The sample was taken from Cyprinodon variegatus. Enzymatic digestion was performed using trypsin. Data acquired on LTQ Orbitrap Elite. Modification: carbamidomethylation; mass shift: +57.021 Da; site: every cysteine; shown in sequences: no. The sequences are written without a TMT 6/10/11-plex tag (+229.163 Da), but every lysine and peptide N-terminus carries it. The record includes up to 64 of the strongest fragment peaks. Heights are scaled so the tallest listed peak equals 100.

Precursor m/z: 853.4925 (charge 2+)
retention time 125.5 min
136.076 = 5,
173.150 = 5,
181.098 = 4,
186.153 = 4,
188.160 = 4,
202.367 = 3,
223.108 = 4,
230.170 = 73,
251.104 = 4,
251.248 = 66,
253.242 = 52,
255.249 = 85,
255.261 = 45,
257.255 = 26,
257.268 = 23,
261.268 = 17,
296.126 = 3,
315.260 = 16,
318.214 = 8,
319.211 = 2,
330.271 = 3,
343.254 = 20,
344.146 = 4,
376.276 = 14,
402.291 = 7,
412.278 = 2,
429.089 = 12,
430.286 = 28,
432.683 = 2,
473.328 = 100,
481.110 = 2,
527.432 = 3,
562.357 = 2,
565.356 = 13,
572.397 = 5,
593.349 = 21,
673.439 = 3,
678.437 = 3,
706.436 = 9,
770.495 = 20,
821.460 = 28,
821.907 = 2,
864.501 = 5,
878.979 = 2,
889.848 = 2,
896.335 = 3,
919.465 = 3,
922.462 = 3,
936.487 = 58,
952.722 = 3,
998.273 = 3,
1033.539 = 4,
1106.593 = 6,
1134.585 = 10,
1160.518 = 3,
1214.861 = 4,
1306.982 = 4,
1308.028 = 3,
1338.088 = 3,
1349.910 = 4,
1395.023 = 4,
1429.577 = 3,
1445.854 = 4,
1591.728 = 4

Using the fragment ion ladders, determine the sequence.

The precursor m/z of 853.4925 at charge 2+ translates to a neutral mass of 1704.970 Da.

Reading from the C-terminal end, the y series starts at water plus a proton (19.018):
y1 376.276: +357.258 = K(+229.16)
y2 473.328: +97.052 = P
y3 572.397: +99.069 = V
y4 673.439: +101.042 = T
y5 770.495: +97.056 = P
Remainder from the last y ion to MH+: 935.48 = an open gap

b ladder from the N-terminus, baseline proton = 1.007:
b1 343.254: +342.247 = L/I with the terminal +229.16
b2 430.286: +87.032 = S
b3 593.349: +163.063 = Y
b4 706.436: +113.087 = L/I
b5 821.460: +115.024 = D
b6 936.487: +115.027 = D
b7 1033.539: +97.052 = P
b8 1134.585: +101.046 = T
MH+ minus water minus the last b ion: 553.38 = an open gap

With a calculated mass of 1704.970 Da, LSYLDDPTVPK is the matched peptide. Note that the steps do not separate L from I.

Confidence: secure
What each peak is: y1 376.28; y2 473.33; y3 572.40; y4 673.44; y5 770.50; b1 343.25; b2 430.29; b3 593.35; b4 706.44; b5 821.46; b6 936.49; b7 1033.54; b8 1134.59; b2-H2O 412.28; a1 315.26; a2 402.29; a3 565.36; a4 678.44; a8 1106.59; internal-SY-CO 223.11; internal-SY 251.10; internal-LDD 344.15; immonium Y 136.08; tag ion 230.17